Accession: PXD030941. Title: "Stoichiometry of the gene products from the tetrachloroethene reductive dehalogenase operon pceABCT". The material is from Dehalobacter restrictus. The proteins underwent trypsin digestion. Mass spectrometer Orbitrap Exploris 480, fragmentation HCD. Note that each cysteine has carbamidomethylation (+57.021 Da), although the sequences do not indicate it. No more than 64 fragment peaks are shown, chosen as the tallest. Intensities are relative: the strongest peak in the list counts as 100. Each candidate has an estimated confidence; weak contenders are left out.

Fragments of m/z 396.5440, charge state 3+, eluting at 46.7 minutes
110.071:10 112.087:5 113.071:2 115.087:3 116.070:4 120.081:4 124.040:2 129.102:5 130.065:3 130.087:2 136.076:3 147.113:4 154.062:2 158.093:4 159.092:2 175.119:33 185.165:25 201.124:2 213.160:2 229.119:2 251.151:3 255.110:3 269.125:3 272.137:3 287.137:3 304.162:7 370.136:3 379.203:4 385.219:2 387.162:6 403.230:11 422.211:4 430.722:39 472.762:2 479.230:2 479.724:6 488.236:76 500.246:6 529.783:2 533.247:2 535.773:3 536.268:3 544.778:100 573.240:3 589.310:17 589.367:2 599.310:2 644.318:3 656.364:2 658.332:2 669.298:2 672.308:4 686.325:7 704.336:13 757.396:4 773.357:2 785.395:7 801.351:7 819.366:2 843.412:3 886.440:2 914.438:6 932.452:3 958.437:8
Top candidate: VIDRDWVER
Estimated confidence: 99%
Other contenders: none
Elemental formula: C52H82N16O16; Calculated mass: 1186.6095 Da; Error: +0.6 ppm; Intensity explained: 80%; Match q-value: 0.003; Neutral mass: 1186.610 Da; Residues the ladder does not order: none
Matched peaks:
immonium R-NH3	112.087
y1-NH3	158.093
immonium W	159.092
y1	175.119
a2	185.165
int(ID-CO)	201.124
b2	213.160
int(ID)	229.119
int(DR)	272.137
y2-NH3	287.137
y2	304.162
y3-H2O	385.219
int(DRD)	387.162
y3	403.230
y6-NH3++	422.211
y6++	430.722
y7-H2O++	479.230
y7-NH3++	479.724
y7++	488.236
int(IDRD)	500.246
y8-H2O++	535.773
y8-NH3++	536.268
y8++	544.778
int(DRDW)	573.240
y4	589.310
b5	599.310
y5-H2O	686.325
y5	704.336
a6	757.396
b6	785.395
y6-NH3	843.412
y7-NH3	958.437